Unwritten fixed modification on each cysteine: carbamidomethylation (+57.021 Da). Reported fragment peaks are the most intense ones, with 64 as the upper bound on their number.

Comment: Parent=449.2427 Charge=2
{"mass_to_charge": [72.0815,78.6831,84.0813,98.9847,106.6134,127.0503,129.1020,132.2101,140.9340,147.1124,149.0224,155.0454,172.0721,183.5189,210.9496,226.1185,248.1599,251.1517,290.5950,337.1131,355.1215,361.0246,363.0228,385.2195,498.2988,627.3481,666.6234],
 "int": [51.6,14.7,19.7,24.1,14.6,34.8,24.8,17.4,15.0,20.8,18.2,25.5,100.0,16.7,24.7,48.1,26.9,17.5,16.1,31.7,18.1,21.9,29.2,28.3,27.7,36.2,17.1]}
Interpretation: GNVEIHTK
Estimated confidence: 99%
Close rivals: none in contention
Molecular formula: C38H64N12O13
Calculated mass: 896.4716 Da
Precursor mass error: -0.8 ppm
Share of listed intensity explained: 51%
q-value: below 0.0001
Protein's organism: Bacillus atrophaeus
Order taken from the database: G1-N2
Peak annotations:
72.08 immonium V
84.08 immonium K-17
129.10 y1-18
147.11 y1
155.05 b2-17
172.07 b2
248.16 y2
251.15 int. IH
385.22 y3
498.30 y4
627.35 y5

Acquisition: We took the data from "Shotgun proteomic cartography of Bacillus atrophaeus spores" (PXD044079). Source species: Bacillus atrophaeus ATCC 9372. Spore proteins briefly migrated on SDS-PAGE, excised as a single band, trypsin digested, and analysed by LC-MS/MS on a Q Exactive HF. Recorded for this sample: strain: ATCC 9372; material: spores; extract: SDS-PAGE single band, trypsin digest. The digestion used trypsin. The measurements were made on Q Exactive HF.